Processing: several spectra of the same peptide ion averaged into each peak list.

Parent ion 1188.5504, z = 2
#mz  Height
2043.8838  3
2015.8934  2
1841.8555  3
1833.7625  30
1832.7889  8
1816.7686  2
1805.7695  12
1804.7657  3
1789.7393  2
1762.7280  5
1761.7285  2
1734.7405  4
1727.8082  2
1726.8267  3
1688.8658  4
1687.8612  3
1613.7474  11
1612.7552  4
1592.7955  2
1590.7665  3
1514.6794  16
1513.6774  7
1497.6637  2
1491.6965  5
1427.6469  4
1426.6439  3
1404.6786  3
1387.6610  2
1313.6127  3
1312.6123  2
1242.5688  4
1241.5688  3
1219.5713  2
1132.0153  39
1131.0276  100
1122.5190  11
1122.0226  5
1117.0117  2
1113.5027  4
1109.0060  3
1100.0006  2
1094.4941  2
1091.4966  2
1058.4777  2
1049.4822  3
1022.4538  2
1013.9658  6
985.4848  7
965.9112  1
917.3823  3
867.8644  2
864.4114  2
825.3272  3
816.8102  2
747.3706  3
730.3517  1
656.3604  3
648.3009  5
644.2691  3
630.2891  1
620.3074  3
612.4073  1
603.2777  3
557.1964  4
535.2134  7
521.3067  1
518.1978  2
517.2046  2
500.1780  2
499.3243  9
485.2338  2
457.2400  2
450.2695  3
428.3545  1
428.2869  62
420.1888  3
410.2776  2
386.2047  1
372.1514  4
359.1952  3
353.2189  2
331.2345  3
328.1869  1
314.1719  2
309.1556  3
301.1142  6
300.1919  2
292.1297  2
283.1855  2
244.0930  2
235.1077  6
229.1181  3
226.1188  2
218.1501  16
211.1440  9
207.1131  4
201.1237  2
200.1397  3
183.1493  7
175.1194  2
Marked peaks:
- 428.2869: y4
- 218.1501: y2
- 499.3243: y5
- 235.1077: b2
- 557.1964: b5
- 207.1131: a2
- 200.1397: y2-H2O
- 420.1888: b4
- 331.2345: y3
- 410.2776: y4-H2O
- 201.1237: y2-NH3
- 292.1297: b3
- 300.1919: internal IVS
- 353.2189: internal APLA
- 612.4073: y6
Peptide: YAGQDIVSNASC[+57.0215]TTNC[+57.0215]LAPLAK and a sodium ion in place of a proton (+21.982 Da), position not fixed by the fragments
Conf.: 90%
Also possible: nothing close
Protein: Glyceraldehyde-3-phosphate dehydrogenase A (gapA, P0A9B2); Protein positions: 139-160

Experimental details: The sample comes from Escherichia coli. Fragmentation by HCD.